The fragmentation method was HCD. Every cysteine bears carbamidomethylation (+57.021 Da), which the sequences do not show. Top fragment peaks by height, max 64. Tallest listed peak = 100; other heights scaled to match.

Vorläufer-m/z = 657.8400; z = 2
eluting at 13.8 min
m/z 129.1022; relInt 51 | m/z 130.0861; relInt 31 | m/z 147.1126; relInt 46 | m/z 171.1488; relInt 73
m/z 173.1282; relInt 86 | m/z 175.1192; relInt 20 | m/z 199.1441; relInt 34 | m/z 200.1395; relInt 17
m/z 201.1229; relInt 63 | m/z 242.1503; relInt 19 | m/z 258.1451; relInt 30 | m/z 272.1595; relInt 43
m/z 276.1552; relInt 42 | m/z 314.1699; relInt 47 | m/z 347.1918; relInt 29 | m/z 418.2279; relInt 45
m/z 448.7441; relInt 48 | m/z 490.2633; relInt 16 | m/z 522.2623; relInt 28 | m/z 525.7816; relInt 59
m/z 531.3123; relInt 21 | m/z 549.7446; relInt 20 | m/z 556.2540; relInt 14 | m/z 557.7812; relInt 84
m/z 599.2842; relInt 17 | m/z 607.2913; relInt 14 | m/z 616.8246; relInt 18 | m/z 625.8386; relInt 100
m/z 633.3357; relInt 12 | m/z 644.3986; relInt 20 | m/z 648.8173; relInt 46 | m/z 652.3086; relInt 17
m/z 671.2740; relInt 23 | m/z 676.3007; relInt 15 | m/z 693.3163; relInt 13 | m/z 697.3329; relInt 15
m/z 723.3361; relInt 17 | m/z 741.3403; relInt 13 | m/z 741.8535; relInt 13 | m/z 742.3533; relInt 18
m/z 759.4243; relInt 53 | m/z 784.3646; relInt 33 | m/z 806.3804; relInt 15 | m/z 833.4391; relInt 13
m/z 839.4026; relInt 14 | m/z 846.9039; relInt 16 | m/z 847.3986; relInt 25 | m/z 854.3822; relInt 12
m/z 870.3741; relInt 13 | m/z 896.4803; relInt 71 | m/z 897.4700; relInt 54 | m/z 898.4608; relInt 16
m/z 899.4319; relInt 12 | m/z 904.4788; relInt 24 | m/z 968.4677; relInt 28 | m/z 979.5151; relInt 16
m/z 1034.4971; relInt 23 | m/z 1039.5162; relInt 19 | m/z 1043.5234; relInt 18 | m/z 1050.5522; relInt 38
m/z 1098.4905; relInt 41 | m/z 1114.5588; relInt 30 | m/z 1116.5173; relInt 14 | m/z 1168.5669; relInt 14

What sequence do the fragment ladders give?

Neutral mass 1313.665 Da (precursor m/z 657.8400, 2+).

The y series goes from the C-terminus, and its starting value is water plus a proton (19.018):
y1 147.1126: +128.0948 = K
y2 276.1552: +129.0426 = E
y3 347.1918: +71.0366 = A
y4 418.2279: +71.0361 = A
y5 531.3123: +113.0844 = L/I
y6 644.3986: +113.0863 = L/I
y7 759.4243: +115.0257 = D
y8 896.4803: +137.0560 = H
y9 1043.5234: +147.0431 = M(+15.99)
y10 1114.5588: +71.0354 = A
Subtract the last y ion from the whole peptide (MH+): 200.11 = a mass that would fit L/I + S, or T + V

b ladder (N-terminus first), start = proton (1.007):
b2 201.1229: +200.1156 = a mass that would fit L/I + S, or T + V
b3 272.1595: +71.0366 = A
b5 556.2540: +284.0945 = a mass that would fit H + M(+15.99)
b6 671.2740: +115.0200 = D
b7 784.3646: +113.0906 = L/I
b(n) 1039.5162: +255.1516 = a mass that would fit R + V
b(n) 1168.5669: +129.0507 = E
What remains between the final b ion and the whole peptide (MH+, less water)? 128.10 = K

These singly charged ions give only part of the sequence: [200.1156]AM[+15.9949]HDLLAAEK. L stands for leucine or isoleucine, which have the same mass.

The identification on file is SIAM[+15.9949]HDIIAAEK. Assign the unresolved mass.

200.1156: SI, 200.116 by calculation
Calculated mass 1313.665 Da; observed 1313.665 Da.

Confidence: 99%
What each peak is:
y(1)-H2O	129.1022
y(1)-NH3	130.0861
y(1)	147.1126
a(2)	173.1282
b(2)	201.1229
y(2)-H2O	258.1451
b(3)	272.1595
y(2)	276.1552
y(3)	347.1918
y(4)	418.2279
y(8) 2+	448.7441
y(9)-CH4SO 2+	490.2633
y(9) 2+	522.2623
y(10)-CH4SO 2+	525.7816
y(5)	531.3123
b(5)	556.2540
y(10) 2+	557.7812
p-CH4SO 2+	625.8386
y(6)	644.3986
b(6)	671.2740
y(7)	759.4243
b(7)	784.3646
y(8)	896.4803
y(9)-CH4SO	979.5151
b(10)	1039.5162
y(9)	1043.5234
y(10)-CH4SO	1050.5522
y(10)	1114.5588
b(11)	1168.5669